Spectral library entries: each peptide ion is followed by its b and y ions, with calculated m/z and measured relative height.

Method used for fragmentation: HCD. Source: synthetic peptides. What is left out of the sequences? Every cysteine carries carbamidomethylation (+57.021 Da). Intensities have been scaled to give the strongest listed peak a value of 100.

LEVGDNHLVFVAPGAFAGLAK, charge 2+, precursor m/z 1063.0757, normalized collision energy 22
218.1499	7	y2
388.2554	9	y4
459.2926	7	y5
606.3610	7	y6
765.3526	27	b7
806.4539	35	y16++
831.4723	96	y9
878.4366	58	b8
892.4781	32	y18++
897.9623	10	b18++
902.5094	89	y10
942.0123	73	y19++
954.5043	19	b19++
977.5051	100	b9
990.0229	25	b20++
1001.5778	33	y11
1124.5735	31	b10
1148.6462	96	y12
1223.6418	72	b11
1247.7147	68	y13
1294.6790	88	b12
1360.7987	32	y14

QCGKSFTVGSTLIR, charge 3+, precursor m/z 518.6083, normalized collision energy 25
175.1190	4	y1
251.6710	2	y4++
288.2030	5	y2
289.0965	3	b2
295.1870	2	y5++
323.6978	1	y6++
346.1180	1	b3
354.6603	1	b6++
373.2320	4	y7++
401.2871	9	y3
405.1842	4	b7++
423.7558	1	y8++
454.7184	4	b8++
483.2291	1	b9++
502.3347	13	y4
526.7451	1	b10++
577.2690	1	b11++
589.3668	21	y5
604.8535	1	y11++
633.3643	13	y12++
633.8110	1	b12++
646.3882	100	y6
708.3134	2	b6
713.3796	7	y13++
745.4567	20	y7
809.3610	3	b7
846.5043	4	y8
908.4294	1	b8
965.4509	1	b9
993.5728	1	y9
1080.6047	1	y10

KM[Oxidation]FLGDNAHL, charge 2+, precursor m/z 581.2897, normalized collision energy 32
132.1019	3	y1
269.1608	100	y2
276.1376	19	b2
340.1979	14	y3
423.2061	6	b3
447.2129	2	b8++
454.2408	18	y4
515.7424	25	b9++
517.2422	2	y9++
536.2901	8	b4
569.2678	8	y5
626.2892	72	y6
708.3385	10	b6
739.3734	40	y7
822.3815	12	b7
886.4418	85	y8
893.4186	58	b8
1033.4772	25	y9

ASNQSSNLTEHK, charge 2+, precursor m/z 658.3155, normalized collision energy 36
147.1128	17	y1
159.0764	19	b2
273.1194	16	b3
284.1717	89	y2
401.1779	9	b4
413.2143	18	y3
514.2620	50	y4
627.3461	20	y5
741.3890	26	y6
828.4210	60	y7
915.4531	100	y8
1043.5116	15	y9
1157.5546	9	y10

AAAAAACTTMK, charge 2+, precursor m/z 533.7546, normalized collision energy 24
143.0815	48	b2
147.1128	5	y1
214.1186	57	b3
285.1557	41	b4
356.1928	23	b5
379.2010	4	y3
391.6804	5	y7++
427.2299	4	b6
462.7175	39	y9++
480.2487	5	y4
498.2361	4	y10++
640.2793	34	y5
711.3164	75	y6
782.3535	100	y7
853.3906	66	y8
924.4277	57	y9

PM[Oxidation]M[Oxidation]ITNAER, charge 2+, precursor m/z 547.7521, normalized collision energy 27
175.1190	50	y1
245.0954	80	b2
392.1308	22	b3
499.2257	89	y8++
505.2149	21	b4
590.2892	61	y5
703.3734	48	y6
850.4088	100	y7
997.4442	20	y8

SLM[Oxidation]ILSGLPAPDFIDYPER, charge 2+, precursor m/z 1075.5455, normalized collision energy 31
175.1190	5	y1
201.1234	3	b2
304.1616	1	y2
348.1588	32	b3
401.2143	12	y3
461.2428	19	b4
564.2776	45	y4
574.3269	6	b5
576.2720	1	y9++
660.3170	1	y11++
661.3589	2	b6
679.3046	5	y5
718.3804	9	b7
792.3887	2	y6
831.4645	3	b8
939.4570	16	y7
1054.4840	1	y8
1151.5367	12	y9
1222.5739	3	y10
1319.6266	100	y11
1432.7107	5	y12
1489.7322	14	y13
1576.7642	18	y14
1689.8483	6	y15
1802.9324	1	y16

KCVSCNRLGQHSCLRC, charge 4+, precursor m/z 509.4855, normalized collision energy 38
179.0485	80	y1
289.1329	10	b2
304.6358	2	y4++
335.1496	8	y2
348.1518	4	y5++
388.2013	5	b3
416.6813	14	y6++
448.2337	23	y3
453.2076	2	b7++
509.2213	7	y8++
538.2604	8	b9++
549.9135	8	y13+++
565.7633	3	y9++
582.9363	4	y14+++
602.2897	16	b10++
608.2643	40	y4
636.2799	10	y15+++
643.8139	3	y10++
695.2963	77	y5
700.8353	12	y11++
714.3351	3	b12++
780.8506	17	y12++
824.3667	100	y13++
832.3552	14	y6
873.9009	10	y14++
1017.4353	5	y8
1130.5194	4	y9

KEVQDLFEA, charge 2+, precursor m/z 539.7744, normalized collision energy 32
219.0975	16	y2
243.1396	2	b4++
258.1448	5	b2
300.6530	3	b5++
357.2133	9	b3
366.1660	6	y3
485.2718	7	b4
600.2988	54	b5
713.3828	100	b6
860.4512	65	b7
989.4938	13	b8

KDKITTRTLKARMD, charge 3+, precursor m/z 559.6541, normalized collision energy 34
134.0448	8	y1
244.1292	12	b2
372.2242	3	b3
422.2560	2	b7++
492.2235	2	y4
529.3218	2	b9++
546.3032	5	y9++
596.8270	31	y10++
620.3185	4	y5
653.3690	42	y11++
717.4165	74	y12++
774.9299	100	y13++
834.4502	3	y7